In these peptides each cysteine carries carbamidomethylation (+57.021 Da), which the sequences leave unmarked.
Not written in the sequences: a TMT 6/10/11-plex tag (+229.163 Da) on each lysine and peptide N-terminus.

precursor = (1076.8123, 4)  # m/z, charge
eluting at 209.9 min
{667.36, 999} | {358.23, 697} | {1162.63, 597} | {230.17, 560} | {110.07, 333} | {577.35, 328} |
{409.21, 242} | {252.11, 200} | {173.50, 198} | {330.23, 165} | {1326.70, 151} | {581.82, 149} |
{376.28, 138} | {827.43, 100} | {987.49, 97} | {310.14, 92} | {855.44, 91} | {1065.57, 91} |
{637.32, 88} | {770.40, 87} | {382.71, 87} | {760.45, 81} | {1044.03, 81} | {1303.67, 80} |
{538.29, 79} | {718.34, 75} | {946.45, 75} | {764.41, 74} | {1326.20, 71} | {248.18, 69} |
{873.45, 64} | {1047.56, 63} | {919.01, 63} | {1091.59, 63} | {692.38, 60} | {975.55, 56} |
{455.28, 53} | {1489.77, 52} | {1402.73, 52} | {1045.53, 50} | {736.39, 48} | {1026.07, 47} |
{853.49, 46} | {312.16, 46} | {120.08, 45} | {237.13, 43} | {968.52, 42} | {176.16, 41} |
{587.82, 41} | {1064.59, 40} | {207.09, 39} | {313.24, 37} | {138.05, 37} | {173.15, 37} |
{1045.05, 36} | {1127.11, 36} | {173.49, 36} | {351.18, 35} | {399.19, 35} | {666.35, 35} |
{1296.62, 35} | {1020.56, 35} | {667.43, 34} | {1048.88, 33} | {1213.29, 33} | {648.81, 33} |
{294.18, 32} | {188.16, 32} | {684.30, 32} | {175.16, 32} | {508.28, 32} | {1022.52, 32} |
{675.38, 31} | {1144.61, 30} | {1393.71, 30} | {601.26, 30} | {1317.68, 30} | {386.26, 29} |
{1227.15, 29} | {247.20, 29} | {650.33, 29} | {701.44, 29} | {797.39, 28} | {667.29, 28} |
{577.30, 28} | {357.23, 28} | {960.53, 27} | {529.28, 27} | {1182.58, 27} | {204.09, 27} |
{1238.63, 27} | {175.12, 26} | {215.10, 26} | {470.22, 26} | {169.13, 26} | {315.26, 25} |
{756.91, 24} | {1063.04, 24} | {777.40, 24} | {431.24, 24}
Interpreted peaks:
m/z 667.36: b4
m/z 358.23: b1
m/z 1162.63: y9
m/z 230.17: tag ion
m/z 110.07: imm(H)
m/z 577.35: y4
m/z 409.21: int(DPPV)
m/z 252.11: int(HN)
m/z 330.23: a1
m/z 1326.70: y20^2+ M+1
m/z 581.82: y9^2+
m/z 376.28: y1
m/z 827.43: b13^2+
m/z 310.14: int(PPD)
m/z 855.44: y6
m/z 1065.57: y8
m/z 637.32: int(PPVDVE)
m/z 770.40: b12^2+
m/z 760.45: y10^2+
m/z 1303.67: b10
m/z 764.41: b5
m/z 1326.20: y20^2+
m/z 1047.56: y8-H2O
m/z 919.01: y12^2+
m/z 1091.59: y15^2+
m/z 692.38: y5
m/z 975.55: y13^2+
m/z 455.28: b2
m/z 1402.73: b11
m/z 1026.07: y14^2+
m/z 853.49: y11^2+
m/z 312.16: int(PVD)
m/z 237.13: int(VH)
m/z 968.52: y7
m/z 1127.11: y16^2+
m/z 351.18: int(VHN)
m/z 399.19: int(PTAE)
m/z 1213.29: y29^3+
m/z 294.18: int(PPV)
m/z 508.28: int(PPVDV)
m/z 675.38: int(MWK)
m/z 1144.61: y9-H2O
m/z 601.26: int(PTAEAM)
m/z 1317.68: y20-NH3^2+
m/z 1227.15: y18^2+
m/z 650.33: b4-NH3
m/z 960.53: b7
m/z 215.10: int(VD)
m/z 470.22: int(PTAEA)
Call: QPPDPPVDVEVHNPTAEAMTIMWKPPLYDGGSK
Certainty: 99%
Next best: -
Modifications: only the fixed ones | Theoretical neutral mass: 4303.2266 Da | Intensity explained: 75% | Backbone bonds with an ion: 24 of 32 | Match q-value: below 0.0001 | Measured neutral mass: 4303.220 Da | Order not fixed by the main ion series: P3-D4, P6-V7, D8-E10, P14-T15, A16-E17, G30-S32

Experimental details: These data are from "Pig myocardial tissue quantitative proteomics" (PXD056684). Sampled organism(s): Sus scrofa domesticus. Sample conditions: strain: Large White; material: myocardial tissue. For digestion, trypsin was used. Spectra were acquired by HCD fragmentation; the instrument was Orbitrap Fusion.